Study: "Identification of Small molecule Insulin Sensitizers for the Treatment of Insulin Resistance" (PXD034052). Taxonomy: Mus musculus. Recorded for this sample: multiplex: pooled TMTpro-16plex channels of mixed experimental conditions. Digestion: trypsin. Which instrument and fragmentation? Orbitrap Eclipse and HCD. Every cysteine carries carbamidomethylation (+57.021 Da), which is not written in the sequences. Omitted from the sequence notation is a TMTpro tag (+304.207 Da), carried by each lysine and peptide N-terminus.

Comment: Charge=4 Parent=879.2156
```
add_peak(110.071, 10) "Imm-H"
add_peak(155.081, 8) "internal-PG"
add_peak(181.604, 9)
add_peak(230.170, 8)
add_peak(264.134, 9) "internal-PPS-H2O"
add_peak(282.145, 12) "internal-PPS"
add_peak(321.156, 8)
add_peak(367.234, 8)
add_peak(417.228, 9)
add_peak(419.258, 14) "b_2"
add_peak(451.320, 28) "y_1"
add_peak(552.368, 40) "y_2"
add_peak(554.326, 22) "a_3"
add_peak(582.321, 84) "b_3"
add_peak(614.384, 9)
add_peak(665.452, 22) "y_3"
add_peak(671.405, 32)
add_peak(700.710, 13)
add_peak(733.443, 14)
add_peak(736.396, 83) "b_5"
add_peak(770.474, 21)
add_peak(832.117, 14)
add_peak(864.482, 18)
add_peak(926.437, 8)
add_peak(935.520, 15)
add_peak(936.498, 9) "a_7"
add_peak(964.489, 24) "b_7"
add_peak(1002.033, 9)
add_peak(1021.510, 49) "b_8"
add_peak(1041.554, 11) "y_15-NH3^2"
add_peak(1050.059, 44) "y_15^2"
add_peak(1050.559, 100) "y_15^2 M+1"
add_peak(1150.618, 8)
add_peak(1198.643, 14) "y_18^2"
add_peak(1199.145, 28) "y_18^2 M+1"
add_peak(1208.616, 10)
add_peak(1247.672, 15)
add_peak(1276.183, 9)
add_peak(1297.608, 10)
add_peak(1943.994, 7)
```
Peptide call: GGYPGPMGPPSIPPSFRPEDELEHLTK
Match confidence: probable, 90%
Modified residues: only the fixed ones
Elemental formula: C147[13C]14H247N35[15N]4O46S
Share of listed intensity explained: 71%
Backbone bonds with an ion: 10 of 26
Protein: Lipoma-preferred partner homolog (Lpp, Q8BFW7)
Location: 373-399
Precursor neutral mass: 3512.833 Da
Order taken from the database: G1-G2, P4-G5, P6-M7, P10-I12, P13-H24